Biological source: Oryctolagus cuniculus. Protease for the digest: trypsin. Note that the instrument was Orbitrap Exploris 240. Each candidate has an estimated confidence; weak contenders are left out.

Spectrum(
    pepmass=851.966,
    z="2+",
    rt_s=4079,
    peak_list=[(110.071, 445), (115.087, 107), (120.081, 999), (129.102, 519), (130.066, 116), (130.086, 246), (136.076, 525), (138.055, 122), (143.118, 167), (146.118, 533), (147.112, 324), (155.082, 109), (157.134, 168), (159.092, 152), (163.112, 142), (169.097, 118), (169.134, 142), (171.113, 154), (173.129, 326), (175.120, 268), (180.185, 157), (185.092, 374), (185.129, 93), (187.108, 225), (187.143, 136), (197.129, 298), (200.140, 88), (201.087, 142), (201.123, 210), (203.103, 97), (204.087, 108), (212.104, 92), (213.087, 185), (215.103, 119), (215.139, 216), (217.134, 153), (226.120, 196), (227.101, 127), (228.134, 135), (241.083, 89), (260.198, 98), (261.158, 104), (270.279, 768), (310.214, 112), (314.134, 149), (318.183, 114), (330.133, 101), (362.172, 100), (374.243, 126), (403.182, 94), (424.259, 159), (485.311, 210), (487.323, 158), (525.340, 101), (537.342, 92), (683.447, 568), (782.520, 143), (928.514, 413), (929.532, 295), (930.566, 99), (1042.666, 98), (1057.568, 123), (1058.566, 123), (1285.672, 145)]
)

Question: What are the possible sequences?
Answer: TTEAEEIFVPVLNIK [firm]

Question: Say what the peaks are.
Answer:
120.081,imm(F)
129.102,y1-H2O
130.086,y1-NH3
147.112,y1
185.092,b2-H2O
203.103,b2
260.198,y2
310.214,int PVL
314.134,b3-H2O
330.133,int EAE
374.243,y3
403.182,b4
424.259,int PVLN
487.323,y4
537.342,int PVLNI
683.447,y6
782.520,y7
1042.666,y9